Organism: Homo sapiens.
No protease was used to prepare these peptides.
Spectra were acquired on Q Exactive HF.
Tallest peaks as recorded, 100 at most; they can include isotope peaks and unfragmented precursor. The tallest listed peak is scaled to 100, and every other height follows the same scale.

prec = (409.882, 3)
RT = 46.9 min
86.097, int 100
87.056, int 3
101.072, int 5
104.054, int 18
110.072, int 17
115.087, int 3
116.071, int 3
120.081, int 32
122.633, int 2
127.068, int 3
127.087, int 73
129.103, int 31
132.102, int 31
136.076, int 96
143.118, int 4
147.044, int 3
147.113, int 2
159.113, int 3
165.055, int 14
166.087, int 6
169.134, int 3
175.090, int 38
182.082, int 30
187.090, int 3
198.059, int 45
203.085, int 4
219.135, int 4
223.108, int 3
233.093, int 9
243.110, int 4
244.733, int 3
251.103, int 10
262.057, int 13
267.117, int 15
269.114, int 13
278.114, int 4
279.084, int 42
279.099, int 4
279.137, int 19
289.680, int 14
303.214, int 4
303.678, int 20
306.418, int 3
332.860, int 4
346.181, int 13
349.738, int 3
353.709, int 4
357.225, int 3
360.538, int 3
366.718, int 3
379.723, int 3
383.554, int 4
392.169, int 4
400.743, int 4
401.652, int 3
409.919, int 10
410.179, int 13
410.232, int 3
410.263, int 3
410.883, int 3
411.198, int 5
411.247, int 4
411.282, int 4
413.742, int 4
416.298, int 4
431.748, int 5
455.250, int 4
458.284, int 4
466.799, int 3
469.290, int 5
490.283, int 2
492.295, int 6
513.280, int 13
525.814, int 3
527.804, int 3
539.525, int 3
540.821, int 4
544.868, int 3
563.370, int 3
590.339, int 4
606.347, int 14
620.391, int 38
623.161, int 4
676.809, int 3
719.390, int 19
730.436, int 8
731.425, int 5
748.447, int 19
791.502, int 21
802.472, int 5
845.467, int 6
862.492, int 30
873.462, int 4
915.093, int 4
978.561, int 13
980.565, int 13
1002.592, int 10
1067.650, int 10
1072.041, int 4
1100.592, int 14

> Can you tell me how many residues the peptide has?
Its length is 10 residues.

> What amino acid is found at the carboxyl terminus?
Lysine, written K.

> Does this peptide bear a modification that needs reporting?
No.

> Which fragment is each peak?
147.113 -> y(1) +K | 303.214 -> y(2) +R | 416.298 -> y(3) +I | 563.370 -> y(4) +F | 620.391 -> y(5) +G | 748.447 -> y(6) +Q | 862.492 -> y(7) +N | 431.748 -> y(7)(2+) | 513.280 -> y(8)(2+) +Y | 203.085 -> b(2) +AM | 129.103 -> y(1)-H2O | 731.425 -> y(6)-NH3 | 845.467 -> y(7)-NH3 | 175.090 -> a(2) | 86.097 -> imm. L/I | 87.056 -> imm. N | 101.072 -> imm. Q | 104.054 -> imm. M | 120.081 -> imm. F | 136.076 -> imm. Y

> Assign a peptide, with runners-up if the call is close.
AMYNQGFIRK, 99%

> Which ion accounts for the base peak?
The m/z 86.097 peak is imm. L/I, meaning the immonium ion of leucine or isoleucine.

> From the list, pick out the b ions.
b2.

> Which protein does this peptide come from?
NADH dehydrogenase [ubiquinone] 1 alpha subcomplex subunit 10, mitochondrial (NDUFA10, O95299), residues 172 to 181.

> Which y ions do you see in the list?
y1, y2, y3, y4, y5, y6, y7 and y8.